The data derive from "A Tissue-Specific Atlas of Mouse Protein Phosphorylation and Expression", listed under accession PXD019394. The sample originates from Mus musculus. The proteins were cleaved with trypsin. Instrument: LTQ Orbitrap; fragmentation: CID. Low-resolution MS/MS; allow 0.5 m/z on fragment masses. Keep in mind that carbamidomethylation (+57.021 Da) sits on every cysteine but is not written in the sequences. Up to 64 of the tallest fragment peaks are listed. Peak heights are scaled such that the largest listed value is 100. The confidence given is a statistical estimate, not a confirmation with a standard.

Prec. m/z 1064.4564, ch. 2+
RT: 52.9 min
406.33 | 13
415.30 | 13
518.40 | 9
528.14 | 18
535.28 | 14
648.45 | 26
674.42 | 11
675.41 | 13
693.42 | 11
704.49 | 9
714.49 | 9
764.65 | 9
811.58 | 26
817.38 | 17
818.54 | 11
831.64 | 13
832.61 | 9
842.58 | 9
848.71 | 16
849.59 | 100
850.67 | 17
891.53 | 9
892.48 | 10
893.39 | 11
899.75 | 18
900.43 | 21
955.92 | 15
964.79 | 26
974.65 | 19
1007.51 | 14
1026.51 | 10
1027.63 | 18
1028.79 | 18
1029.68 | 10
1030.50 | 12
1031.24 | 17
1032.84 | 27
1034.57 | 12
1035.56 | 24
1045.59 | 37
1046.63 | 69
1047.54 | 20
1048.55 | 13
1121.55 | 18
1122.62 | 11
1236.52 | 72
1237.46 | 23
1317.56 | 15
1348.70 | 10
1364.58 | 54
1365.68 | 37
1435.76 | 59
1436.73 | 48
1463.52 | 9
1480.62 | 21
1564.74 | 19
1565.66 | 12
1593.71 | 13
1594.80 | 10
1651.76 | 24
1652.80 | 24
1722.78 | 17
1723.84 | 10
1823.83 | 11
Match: AEEFSEAQDM(ox)YYLETSAK (prob. 99%)
Chemical formula: C92H134N20O36S; Monoisotopic mass: 2126.8990 Da; Mass error: -0.4 ppm; Share of listed intensity explained: 51%; Bond coverage: 13 of 17; Protein match: Ras-related protein Rab-30 (Rab30, Q923S9); Protein positions: 137-154; Measured neutral mass: 2126.898 Da; Stretches of unproven order: A1-E2, E3-F4, S16-K18
Fragment matches: y4 (406.33), y5 (535.28), y6 (648.45), y7 (811.58), y8 (974.65), y9 (1121.55), y10 (1236.52), y11 (1364.58), y12 (1435.76), y13 (1564.74), y14 (1651.76), y16²⁺ (964.79), b6 (693.42), b8 (892.48), b9 (1007.51), b11 (1317.56), b12 (1480.62), b13 (1593.71), b14 (1722.78), b15 (1823.83), b6-H2O (675.41), b12-NH3 (1463.52), y9+i (1122.62), y10+i (1237.46), y11+i (1365.68), y12+i (1436.73), y13+i (1565.66), b13+i (1594.80), y14+i (1652.80), b14+i (1723.84)